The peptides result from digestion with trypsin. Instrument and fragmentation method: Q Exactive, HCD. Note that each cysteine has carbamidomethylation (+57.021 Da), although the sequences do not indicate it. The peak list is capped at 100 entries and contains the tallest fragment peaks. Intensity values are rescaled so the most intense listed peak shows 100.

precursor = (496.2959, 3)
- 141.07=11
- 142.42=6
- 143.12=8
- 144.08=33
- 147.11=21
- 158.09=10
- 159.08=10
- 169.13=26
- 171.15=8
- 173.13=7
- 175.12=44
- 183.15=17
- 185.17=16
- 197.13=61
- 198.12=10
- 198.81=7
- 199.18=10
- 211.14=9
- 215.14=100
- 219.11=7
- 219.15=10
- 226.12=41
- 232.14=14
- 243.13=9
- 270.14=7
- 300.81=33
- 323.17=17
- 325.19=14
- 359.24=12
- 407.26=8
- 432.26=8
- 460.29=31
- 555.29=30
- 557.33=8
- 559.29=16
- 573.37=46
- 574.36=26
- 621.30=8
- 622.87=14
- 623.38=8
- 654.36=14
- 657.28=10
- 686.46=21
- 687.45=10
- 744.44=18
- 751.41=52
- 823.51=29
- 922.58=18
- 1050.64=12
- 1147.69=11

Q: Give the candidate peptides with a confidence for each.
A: ELPPQVHLLTLAR
Confidence in the match: 99%

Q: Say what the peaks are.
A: 215.14 a2; 573.37 y5; 175.12 y1; 460.29 y4; 823.51 y7; 574.36 y10^2; 686.46 y6; 922.58 y8; 323.17 int(PPQ); 622.87 y11^2; 325.19 int(PQV); 1050.64 y9; 359.24 y3; 1147.69 y10; 158.09 y1-NH3; 243.13 b2

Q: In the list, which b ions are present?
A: b2.

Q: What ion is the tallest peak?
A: For m/z 215.14, the assignment is a2: the first 2 residues (EL), charge 1+, minus CO.

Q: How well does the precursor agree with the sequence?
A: Calculation gives m/z 496.2962, hence an error of -0.6 ppm.